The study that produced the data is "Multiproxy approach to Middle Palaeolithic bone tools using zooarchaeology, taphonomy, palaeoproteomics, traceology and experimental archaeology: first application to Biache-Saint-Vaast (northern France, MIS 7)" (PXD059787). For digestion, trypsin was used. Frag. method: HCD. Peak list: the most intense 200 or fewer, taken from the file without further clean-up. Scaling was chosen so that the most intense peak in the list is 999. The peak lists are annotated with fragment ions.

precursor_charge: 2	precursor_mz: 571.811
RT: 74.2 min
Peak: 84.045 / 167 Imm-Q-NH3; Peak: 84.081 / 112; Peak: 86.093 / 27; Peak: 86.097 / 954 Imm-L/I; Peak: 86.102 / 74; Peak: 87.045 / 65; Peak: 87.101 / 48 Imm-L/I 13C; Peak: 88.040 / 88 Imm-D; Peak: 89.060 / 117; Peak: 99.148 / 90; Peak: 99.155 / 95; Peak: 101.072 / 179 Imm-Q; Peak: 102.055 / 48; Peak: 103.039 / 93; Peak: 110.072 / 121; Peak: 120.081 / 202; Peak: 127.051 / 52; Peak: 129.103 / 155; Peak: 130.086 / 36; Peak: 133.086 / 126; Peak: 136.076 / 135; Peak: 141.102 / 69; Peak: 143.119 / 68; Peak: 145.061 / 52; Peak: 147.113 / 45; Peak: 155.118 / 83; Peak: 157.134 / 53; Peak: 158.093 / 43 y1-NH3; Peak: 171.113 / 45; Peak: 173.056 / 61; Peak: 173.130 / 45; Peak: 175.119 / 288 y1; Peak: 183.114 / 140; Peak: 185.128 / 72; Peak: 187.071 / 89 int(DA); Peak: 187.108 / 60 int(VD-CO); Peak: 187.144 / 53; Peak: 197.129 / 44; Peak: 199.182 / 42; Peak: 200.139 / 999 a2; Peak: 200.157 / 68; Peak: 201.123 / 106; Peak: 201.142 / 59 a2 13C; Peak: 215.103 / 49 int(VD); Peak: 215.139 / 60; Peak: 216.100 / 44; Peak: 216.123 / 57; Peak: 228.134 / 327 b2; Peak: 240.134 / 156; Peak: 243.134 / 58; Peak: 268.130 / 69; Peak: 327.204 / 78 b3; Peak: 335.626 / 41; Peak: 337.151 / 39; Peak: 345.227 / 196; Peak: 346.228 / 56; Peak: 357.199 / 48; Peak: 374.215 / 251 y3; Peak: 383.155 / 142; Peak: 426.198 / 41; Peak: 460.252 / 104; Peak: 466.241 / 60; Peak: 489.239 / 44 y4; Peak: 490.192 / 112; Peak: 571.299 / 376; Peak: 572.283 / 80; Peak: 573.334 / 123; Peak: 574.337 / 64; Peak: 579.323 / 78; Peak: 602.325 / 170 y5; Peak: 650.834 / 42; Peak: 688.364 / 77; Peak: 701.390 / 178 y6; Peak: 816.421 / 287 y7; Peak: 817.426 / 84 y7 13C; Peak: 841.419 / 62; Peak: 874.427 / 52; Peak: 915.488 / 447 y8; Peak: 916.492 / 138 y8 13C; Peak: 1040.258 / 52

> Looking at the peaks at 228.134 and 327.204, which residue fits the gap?
The gap equals 99.070 and corresponds to valine (V), which has a residue mass of 99.068.

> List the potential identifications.
NIVDVLDAQR [very high, 99%]

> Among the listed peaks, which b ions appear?
b2 and b3.